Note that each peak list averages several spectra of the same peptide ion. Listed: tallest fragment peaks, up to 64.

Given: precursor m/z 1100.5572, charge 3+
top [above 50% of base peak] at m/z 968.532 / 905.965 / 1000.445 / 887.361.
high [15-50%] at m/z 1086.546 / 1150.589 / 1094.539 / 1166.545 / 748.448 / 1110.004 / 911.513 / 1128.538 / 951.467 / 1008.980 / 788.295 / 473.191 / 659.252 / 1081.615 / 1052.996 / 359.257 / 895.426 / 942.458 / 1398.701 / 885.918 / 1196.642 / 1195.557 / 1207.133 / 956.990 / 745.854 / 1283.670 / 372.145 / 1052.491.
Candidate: GQDATGEEVIKPYTPTTLDSDLGYFELVIK
Confidence in the match: firm
Modified residues: none | Calculated monoisotopic mass: 3298.6497 Da | Explained intensity: 92% | Cleavages seen: 16 of 29
Peak labels: 359.257 (y3+), 372.145 (b4+), 473.191 (b5+), 659.252 (b7+), 748.448 (y6+), 788.295 (b8+), 885.918 (b17-H2O++), 887.361 (b9+), 905.965 (y16++), 911.513 (y7+), 942.458 (b18-H2O++), 951.467 (b18++), 968.532 (y8+), 1000.445 (b10+), 1008.980 (b19++), 1052.491 (b20++), 1052.996 (b20++ isotope), 1081.615 (y9+), 1086.546 (y19++), 1094.539 (prec-H2O+++), 1110.004 (b21++), 1128.538 (b11+), 1150.589 (y20++), 1166.545 (b22++), 1196.642 (y10+), 1207.133 (y21++), 1283.670 (y11+), 1398.701 (y12+)

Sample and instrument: The sample is from Zea mays. Note that fragmentation was by CID.